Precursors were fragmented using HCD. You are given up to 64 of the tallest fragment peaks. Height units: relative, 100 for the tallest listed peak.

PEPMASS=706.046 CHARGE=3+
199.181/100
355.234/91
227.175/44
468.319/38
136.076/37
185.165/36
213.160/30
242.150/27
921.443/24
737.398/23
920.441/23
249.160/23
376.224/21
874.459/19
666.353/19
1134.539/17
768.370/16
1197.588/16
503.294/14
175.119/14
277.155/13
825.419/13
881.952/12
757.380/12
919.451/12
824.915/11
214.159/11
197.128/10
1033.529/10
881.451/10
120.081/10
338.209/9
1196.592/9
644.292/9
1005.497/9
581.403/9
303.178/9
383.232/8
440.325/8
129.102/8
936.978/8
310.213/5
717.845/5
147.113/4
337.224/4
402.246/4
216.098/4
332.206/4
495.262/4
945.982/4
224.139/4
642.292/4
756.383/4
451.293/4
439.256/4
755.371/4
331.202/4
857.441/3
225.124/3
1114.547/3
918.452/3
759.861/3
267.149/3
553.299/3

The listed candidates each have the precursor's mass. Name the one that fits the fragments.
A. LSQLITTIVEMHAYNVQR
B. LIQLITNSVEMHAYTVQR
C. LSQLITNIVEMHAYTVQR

B: LIQLITNSVEMHAYTVQR. Matches (b and y ions) = 3 for A, 17 for B and 9 for C.

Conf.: high
Identified fragments:
y1+ 175.119
y2+ 303.178
y3+ 402.246
y4+ 503.294
y5+ 666.353
y6+ 737.398
y7+ 874.459
y8+ 1005.497
y9+ 1134.539
y12++ 717.845
y13++ 768.370
y14++ 824.915
y15++ 881.451
b2+ 227.175
b3+ 355.234
b4+ 468.319
b5+ 581.403
y13-NH3++ 759.861
y16-NH3++ 936.978
b3-H2O+ 337.224
b3-NH3+ 338.209
b4-NH3+ 451.293
a2+ 199.181
a4+ 440.325
int. TN 216.098
int. IQ 242.150
imm. Y 136.076
y14++ 13C 825.419
y15++ 13C 881.952